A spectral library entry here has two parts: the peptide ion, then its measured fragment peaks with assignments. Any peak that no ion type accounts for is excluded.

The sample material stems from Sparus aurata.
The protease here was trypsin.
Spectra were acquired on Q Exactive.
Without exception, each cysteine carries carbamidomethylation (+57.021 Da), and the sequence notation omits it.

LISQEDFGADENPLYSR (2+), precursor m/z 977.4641
199.180=34 a2
216.098=39 int(SQ)
227.175=38 b2
262.151=25 y2
425.211=25 y3
635.351=62 y5
749.392=36 y6
878.435=40 y7
993.462=47 y8
1121.518=100 y10
1268.589=41 y11
1269.593=46 y11 isotope
1383.617=46 y12
Estimated confidence: confident